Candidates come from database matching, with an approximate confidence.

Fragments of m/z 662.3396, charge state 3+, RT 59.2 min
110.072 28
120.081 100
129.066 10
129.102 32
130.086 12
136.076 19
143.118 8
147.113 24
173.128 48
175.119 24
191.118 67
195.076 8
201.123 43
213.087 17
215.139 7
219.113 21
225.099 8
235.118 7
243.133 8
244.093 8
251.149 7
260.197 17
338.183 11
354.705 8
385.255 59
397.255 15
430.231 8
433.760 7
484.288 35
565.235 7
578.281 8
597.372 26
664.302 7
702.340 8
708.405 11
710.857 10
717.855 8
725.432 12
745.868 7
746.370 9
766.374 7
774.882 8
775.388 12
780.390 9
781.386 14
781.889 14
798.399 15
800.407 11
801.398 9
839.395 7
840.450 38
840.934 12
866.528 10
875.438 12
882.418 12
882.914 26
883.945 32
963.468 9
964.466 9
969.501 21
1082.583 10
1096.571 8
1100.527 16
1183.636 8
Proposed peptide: ISIEM(cam)NGTLEDQLSHLK
Certainty: 0.35
Other contenders: ISIE(cam)MNGTLEDQLSHLK, probability 0.10; (cam)-ISIEMNGTLEDQLSHLK, probability 0.05
The site of the modification is ambiguous.
Observed mass: 1983.997 Da
Ion assignments under the best match: 173.128 = a2, 201.123 = b2, 840.450 = y7, 484.288 = y4, 883.945 = y15-H2O(2+), 129.102 = y1-H2O, 110.072 = imm H, 597.372 = y5, 147.113 = y1, 969.501 = y8, 260.197 = y2, 397.255 = y3, 725.432 = y6, 130.086 = y1-NH3, 338.183 = int LSH, 708.405 = y6-NH3, 1082.583 = y9, 1183.636 = y10, 354.705 = y6-NH3(2+)

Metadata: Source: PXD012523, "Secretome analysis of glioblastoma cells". The sample comes from Homo sapiens. The sample: strain: LN308 glioblastoma cell line; material: conditioned medium (secretome); medium: serum-free DMEM; extract: ethanol-precipitated proteins, tryptic digest. Digestion enzyme: trypsin. The fragmentation method was HCD, and the measurements were made on Q Exactive.